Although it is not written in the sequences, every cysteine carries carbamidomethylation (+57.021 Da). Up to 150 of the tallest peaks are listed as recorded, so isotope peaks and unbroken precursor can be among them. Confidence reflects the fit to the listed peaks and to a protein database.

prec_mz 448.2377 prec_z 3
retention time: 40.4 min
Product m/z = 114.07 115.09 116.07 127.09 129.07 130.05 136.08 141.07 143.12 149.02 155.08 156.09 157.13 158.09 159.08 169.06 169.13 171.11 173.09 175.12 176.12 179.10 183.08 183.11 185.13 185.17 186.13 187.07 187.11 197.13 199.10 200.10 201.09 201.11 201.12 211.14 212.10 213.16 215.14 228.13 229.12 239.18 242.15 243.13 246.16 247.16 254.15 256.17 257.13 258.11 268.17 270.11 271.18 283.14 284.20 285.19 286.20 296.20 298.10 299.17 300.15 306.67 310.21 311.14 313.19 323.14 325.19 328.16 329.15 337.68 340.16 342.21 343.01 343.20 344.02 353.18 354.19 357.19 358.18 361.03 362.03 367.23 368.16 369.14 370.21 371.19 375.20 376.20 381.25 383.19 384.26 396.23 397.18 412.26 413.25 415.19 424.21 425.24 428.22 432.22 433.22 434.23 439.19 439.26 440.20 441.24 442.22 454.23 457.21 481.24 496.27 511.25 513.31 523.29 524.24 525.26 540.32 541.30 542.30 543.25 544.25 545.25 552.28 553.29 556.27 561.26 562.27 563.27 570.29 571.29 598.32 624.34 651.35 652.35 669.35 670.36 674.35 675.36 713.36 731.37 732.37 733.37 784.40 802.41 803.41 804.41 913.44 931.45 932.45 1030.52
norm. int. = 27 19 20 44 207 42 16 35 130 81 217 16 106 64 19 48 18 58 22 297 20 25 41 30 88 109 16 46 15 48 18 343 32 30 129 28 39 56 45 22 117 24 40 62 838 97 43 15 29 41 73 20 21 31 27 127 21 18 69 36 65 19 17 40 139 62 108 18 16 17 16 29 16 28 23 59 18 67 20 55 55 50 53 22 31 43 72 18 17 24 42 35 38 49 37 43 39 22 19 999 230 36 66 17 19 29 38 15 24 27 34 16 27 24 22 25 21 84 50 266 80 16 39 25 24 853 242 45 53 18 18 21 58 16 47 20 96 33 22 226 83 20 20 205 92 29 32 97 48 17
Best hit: GAALVEAGLEGEAR
Certainty: 99%
Mods: none
Calculated mass: 1341.6888 Da
Precursor mass error: +1.8 ppm
Intensity explained: 75%
Cleavages seen: 12 of 13
Precursor neutral mass: 1341.691 Da
Peak identities: {"129.07": "b2", "143.12": "int. GL-CO", "157.13": "int. AL-CO", "158.09": "y1-NH3", "159.08": "int. EG-CO", "169.06": "int. EG-H2O", "171.11": "int. GL", "173.09": "int. EA-CO", "175.12": "y1", "176.12": "y1 isotope", "179.10": "y3-H2O++", "183.08": "int. EA-H2O", "185.13": "int. AL", "185.17": "int. LV-CO", "187.07": "int. EG", "200.10": "b3", "201.09": "int. EA", "201.11": "b3 isotope", "201.12": "int. VE-CO", "213.16": "int. LV", "215.14": "int. LE-CO", "229.12": "int. VE", "242.15": "int. AGL", "243.13": "int. LE", "246.16": "y2", "247.16": "y2 isotope", "256.17": "int. AAL", "258.11": "int. EAG", "284.20": "int. ALV", "285.19": "a4", "286.20": "a4 isotope", "300.15": "int. VEA", "313.19": "b4", "337.68": "y6++", "357.19": "y3-H2O", "371.19": "int. EAGL", "375.20": "y3", "376.20": "y3 isotope", "384.26": "a5", "412.26": "b5", "415.19": "y4-NH3", "432.22": "y4", "433.22": "y4 isotope", "434.23": "y4 2nd isotope", "513.31": "a6", "523.29": "b6-H2O", "541.30": "b6", "542.30": "b6 isotope", "543.25": "y5-H2O", "544.25": "y5-H2O isotope", "561.26": "y5", "562.27": "y5 isotope", "563.27": "y5 2nd isotope", "651.35": "b8-H2O", "652.35": "b8-H2O isotope", "669.35": "b8", "670.36": "b8 isotope", "674.35": "y6", "675.36": "y6 isotope", "713.36": "y7-H2O", "731.37": "y7", "732.37": "y7 isotope", "733.37": "y7 2nd isotope", "784.40": "y8-H2O", "802.41": "y8", "803.41": "y8 isotope", "804.41": "y8 2nd isotope", "913.44": "y9-H2O", "931.45": "y9", "932.45": "y9 isotope", "1030.52": "y10"}

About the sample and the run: Material from Homo sapiens was analysed. The peptides come from proteins digested with trypsin. The experiment used HCD for fragmentation.